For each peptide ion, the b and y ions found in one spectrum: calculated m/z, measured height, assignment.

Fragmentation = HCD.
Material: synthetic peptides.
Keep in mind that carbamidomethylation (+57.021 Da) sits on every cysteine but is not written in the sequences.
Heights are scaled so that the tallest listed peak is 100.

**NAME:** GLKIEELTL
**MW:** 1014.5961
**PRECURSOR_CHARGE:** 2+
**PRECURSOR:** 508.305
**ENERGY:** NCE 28
mz 132.102 abund 66 = y1
mz 171.113 abund 6 = b2
mz 233.150 abund 100 = y2
mz 299.208 abund 5 = b3
mz 335.692 abund 3 = b6(2+)
mz 346.234 abund 3 = y3
mz 392.234 abund 3 = b7(2+)
mz 412.292 abund 14 = b4
mz 442.758 abund 29 = b8(2+)
mz 475.276 abund 2 = y4
mz 541.334 abund 15 = b5
mz 604.319 abund 1 = y5
mz 670.377 abund 41 = b6
mz 717.403 abund 1 = y6
mz 783.461 abund 54 = b7
mz 845.498 abund 8 = y7
mz 884.509 abund 24 = b8
//

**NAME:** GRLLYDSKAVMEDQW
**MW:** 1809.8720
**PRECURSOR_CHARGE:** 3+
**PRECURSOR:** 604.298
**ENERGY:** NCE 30
mz 205.097 abund 100 = y1
mz 214.130 abund 6 = b2
mz 302.184 abund 2 = b5(2+)
mz 327.214 abund 7 = b3
mz 333.156 abund 3 = y2
mz 440.298 abund 36 = b4
mz 467.261 abund 4 = b8(2+)
mz 502.780 abund 30 = b9(2+)
mz 552.314 abund 32 = b10(2+)
mz 603.361 abund 64 = b5
mz 617.834 abund 18 = b11(2+)
mz 682.356 abund 21 = b12(2+)
mz 718.388 abund 46 = b6
mz 739.869 abund 61 = b13(2+)
mz 803.898 abund 28 = b14(2+)
mz 805.420 abund 20 = b7
mz 933.515 abund 14 = b8
mz 1004.552 abund 9 = b9
mz 1103.621 abund 11 = b10
mz 1234.661 abund 3 = b11
//

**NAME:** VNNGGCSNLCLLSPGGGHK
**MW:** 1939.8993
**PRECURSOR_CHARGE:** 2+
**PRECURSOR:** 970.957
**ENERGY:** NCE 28
mz 147.113 abund 2 = y1
mz 214.119 abund 4 = b2
mz 284.172 abund 2 = y2
mz 398.215 abund 2 = y4
mz 455.236 abund 4 = y5
mz 552.289 abund 100 = y6
mz 639.321 abund 89 = y7
mz 752.405 abund 21 = y8
mz 803.310 abund 3 = b8
mz 807.380 abund 12 = y16(2+)
mz 864.401 abund 31 = y17(2+)
mz 865.489 abund 14 = y9
mz 916.394 abund 12 = b9
mz 921.423 abund 4 = y18(2+)
mz 1025.520 abund 27 = y10
mz 1138.604 abund 9 = y11
mz 1189.509 abund 3 = b11
mz 1252.647 abund 4 = y12
mz 1302.593 abund 7 = b12
mz 1339.679 abund 13 = y13
mz 1389.625 abund 4 = b13
//

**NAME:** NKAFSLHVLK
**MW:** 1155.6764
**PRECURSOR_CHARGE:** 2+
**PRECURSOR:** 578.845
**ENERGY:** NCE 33
mz 147.113 abund 26 = y1
mz 243.145 abund 36 = b2
mz 260.197 abund 23 = y2
mz 314.182 abund 31 = b3
mz 359.265 abund 8 = y3
mz 399.716 abund 21 = b7(2+)
mz 449.251 abund 13 = b8(2+)
mz 461.251 abund 8 = b4
mz 496.324 abund 13 = y4
mz 505.793 abund 5 = b9(2+)
mz 521.824 abund 19 = y9(2+)
mz 609.408 abund 5 = y5
mz 661.367 abund 7 = b6
mz 696.440 abund 22 = y6
mz 798.426 abund 7 = b7
mz 843.509 abund 67 = y7
mz 897.494 abund 11 = b8
mz 914.546 abund 100 = y8
mz 1010.578 abund 6 = b9
//

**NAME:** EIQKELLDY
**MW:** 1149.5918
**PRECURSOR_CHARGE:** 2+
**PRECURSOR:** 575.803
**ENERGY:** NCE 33
mz 182.081 abund 100 = y1
mz 243.134 abund 14 = b2
mz 297.108 abund 78 = y2
mz 371.193 abund 3 = b3
mz 410.192 abund 4 = y3
mz 454.740 abund 1 = y7(2+)
mz 499.287 abund 11 = b4
mz 628.330 abund 16 = b5
mz 741.414 abund 21 = b6
mz 780.414 abund 17 = y6
mz 854.498 abund 8 = b7
mz 908.472 abund 14 = y7
mz 969.525 abund 7 = b8
//

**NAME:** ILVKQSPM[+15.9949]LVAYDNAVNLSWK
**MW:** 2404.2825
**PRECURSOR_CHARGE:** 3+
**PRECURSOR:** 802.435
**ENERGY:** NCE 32
mz 147.113 abund 24 = y1
mz 227.175 abund 99 = b2
mz 326.244 abund 14 = b3
mz 333.192 abund 20 = y2
mz 383.745 abund 17 = b7(2+)
mz 420.224 abund 37 = y3
mz 457.262 abund 100 = b8(2+)
mz 513.804 abund 36 = b9(2+)
mz 533.308 abund 16 = y4
mz 563.339 abund 9 = b10(2+)
mz 582.397 abund 7 = b5
mz 598.857 abund 6 = b11(2+)
mz 647.351 abund 42 = y5
mz 669.429 abund 16 = b6
mz 746.420 abund 28 = y6
mz 794.924 abund 11 = b14(2+)
mz 817.457 abund 17 = y7
mz 830.442 abund 6 = b15(2+)
mz 913.518 abund 41 = b8
mz 931.500 abund 30 = y8
mz 1026.602 abund 15 = b9
mz 1046.526 abund 34 = y9
mz 1125.670 abund 5 = b10
mz 1209.590 abund 32 = y10
mz 1280.627 abund 48 = y11
mz 1379.695 abund 9 = y12
//

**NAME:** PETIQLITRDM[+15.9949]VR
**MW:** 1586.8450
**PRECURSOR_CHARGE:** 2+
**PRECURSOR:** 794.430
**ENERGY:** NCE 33
mz 175.119 abund 100 = y1
mz 227.103 abund 57 = b2
mz 274.187 abund 17 = y2
mz 328.150 abund 67 = b3
mz 421.223 abund 36 = y3
mz 441.234 abund 15 = b4
mz 536.250 abund 6 = y4
mz 569.293 abund 27 = b5
mz 681.382 abund 37 = y11(2+)
mz 682.377 abund 34 = b6
mz 745.903 abund 20 = y12(2+)
mz 1167.637 abund 92 = b10
//

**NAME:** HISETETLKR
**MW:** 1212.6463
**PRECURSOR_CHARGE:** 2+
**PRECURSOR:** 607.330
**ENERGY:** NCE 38
mz 175.119 abund 18 = y1
mz 251.150 abund 38 = b2
mz 338.182 abund 2 = b3
mz 467.225 abund 1 = b4
mz 517.346 abund 7 = y4
mz 646.388 abund 3 = y5
mz 747.436 abund 10 = y6
mz 876.479 abund 7 = y7
mz 963.511 abund 100 = y8
mz 1076.595 abund 25 = y9
//

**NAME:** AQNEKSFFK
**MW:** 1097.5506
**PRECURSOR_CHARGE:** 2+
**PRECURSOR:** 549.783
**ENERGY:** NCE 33
mz 147.113 abund 54 = y1
mz 200.103 abund 57 = b2
mz 294.181 abund 35 = y2
mz 314.146 abund 9 = b3
mz 441.250 abund 14 = y3
mz 443.188 abund 8 = b4
mz 450.235 abund 12 = y7(2+)
mz 514.264 abund 8 = y8(2+)
mz 528.282 abund 48 = y4
mz 656.377 abund 32 = y5
mz 658.315 abund 6 = b6
mz 785.419 abund 22 = y6
mz 805.384 abund 11 = b7
mz 899.462 abund 100 = y7
mz 952.452 abund 7 = b8
//

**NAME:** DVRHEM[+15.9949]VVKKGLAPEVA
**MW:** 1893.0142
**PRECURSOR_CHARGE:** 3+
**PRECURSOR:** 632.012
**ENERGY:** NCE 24
mz 189.123 abund 39 = y2
mz 371.204 abund 4 = b3
mz 392.674 abund 11 = b6(2+)
mz 415.219 abund 25 = y4
mz 442.208 abund 14 = b7(2+)
mz 491.742 abund 8 = b8(2+)
mz 508.263 abund 5 = b4
mz 555.790 abund 9 = b9(2+)
mz 599.340 abund 15 = y6
mz 619.837 abund 9 = b10(2+)
mz 629.365 abund 6 = y12(2+)
mz 637.305 abund 4 = b5
mz 704.890 abund 11 = b12(2+)
mz 740.409 abund 65 = b13(2+)
mz 853.456 abund 100 = b15(2+)
mz 902.991 abund 9 = b16(2+)
//

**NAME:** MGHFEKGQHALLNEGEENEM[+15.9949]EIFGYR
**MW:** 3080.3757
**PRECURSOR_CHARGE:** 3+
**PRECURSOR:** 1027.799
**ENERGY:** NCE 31
mz 175.119 abund 21 = y1
mz 326.128 abund 100 = b3
mz 338.182 abund 6 = y2
mz 394.181 abund 6 = b7(2+)
mz 395.204 abund 46 = y3
mz 473.197 abund 24 = b4
mz 526.740 abund 23 = b9(2+)
mz 542.272 abund 70 = y4
mz 562.259 abund 89 = b10(2+)
mz 602.239 abund 27 = b5
mz 618.801 abund 77 = b11(2+)
mz 655.356 abund 29 = y5
mz 675.343 abund 50 = b12(2+)
mz 730.334 abund 10 = b6
mz 732.364 abund 24 = b13(2+)
mz 784.399 abund 22 = y6
mz 787.356 abund 8 = b7
mz 796.886 abund 30 = b14(2+)
mz 825.396 abund 8 = b15(2+)
mz 889.918 abund 10 = b16(2+)
mz 915.414 abund 17 = b8
mz 931.434 abund 14 = y7
mz 954.439 abund 9 = b17(2+)
mz 1011.460 abund 8 = b18(2+)
mz 1052.473 abund 22 = b9
mz 1060.477 abund 12 = y8
mz 1075.982 abund 6 = b19(2+)
mz 1123.510 abund 12 = b10
mz 1174.520 abund 20 = y9
mz 1176.532 abund 12 = y20(2+)
mz 1236.594 abund 12 = b11
mz 1240.579 abund 14 = y21(2+)
mz 1303.562 abund 18 = y10
mz 1349.678 abund 12 = b12
mz 1489.626 abund 26 = y12
mz 1618.669 abund 7 = y13
mz 1732.712 abund 12 = y14
mz 1845.796 abund 8 = y15
//

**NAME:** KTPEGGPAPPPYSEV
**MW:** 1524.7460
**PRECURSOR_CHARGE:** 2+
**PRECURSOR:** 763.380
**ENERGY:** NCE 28
mz 118.086 abund 2 = y1
mz 230.150 abund 9 = b2
mz 247.129 abund 5 = y2
mz 327.203 abund 1 = b3
mz 334.161 abund 13 = y3
mz 369.693 abund 2 = b8(2+)
mz 418.219 abund 8 = b9(2+)
mz 456.245 abund 5 = b4
mz 466.745 abund 17 = b10(2+)
mz 497.224 abund 1 = y4
mz 513.267 abund 3 = b5
mz 515.272 abund 16 = b11(2+)
mz 570.288 abund 3 = b6
mz 594.277 abund 17 = y5
mz 596.803 abund 11 = b12(2+)
mz 640.320 abund 15 = b13(2+)
mz 667.341 abund 2 = b7
mz 691.330 abund 34 = y6
mz 704.841 abund 18 = b14(2+)
mz 738.378 abund 97 = b8
mz 788.383 abund 100 = y7
mz 835.431 abund 20 = b9
mz 859.420 abund 1 = y8
mz 932.484 abund 14 = b10
mz 956.472 abund 2 = y9
mz 1013.494 abund 1 = y10
mz 1029.536 abund 1 = b11
mz 1070.515 abund 3 = y11
mz 1192.600 abund 23 = b12
mz 1279.632 abund 9 = b13
mz 1296.611 abund 5 = y13
mz 1408.674 abund 1 = b14
//

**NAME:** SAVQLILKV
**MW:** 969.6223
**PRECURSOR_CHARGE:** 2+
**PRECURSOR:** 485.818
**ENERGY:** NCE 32
mz 118.086 abund 10 = y1
mz 159.076 abund 90 = b2
mz 246.181 abund 100 = y2
mz 258.145 abund 35 = b3
mz 357.250 abund 4 = y6(2+)
mz 359.265 abund 58 = y3
mz 386.203 abund 20 = b4
mz 406.784 abund 6 = y7(2+)
mz 472.349 abund 39 = y4
mz 499.287 abund 42 = b5
mz 585.433 abund 80 = y5
mz 612.372 abund 21 = b6
mz 713.492 abund 66 = y6
mz 725.456 abund 6 = b7
mz 812.560 abund 54 = y7
mz 883.598 abund 6 = y8
//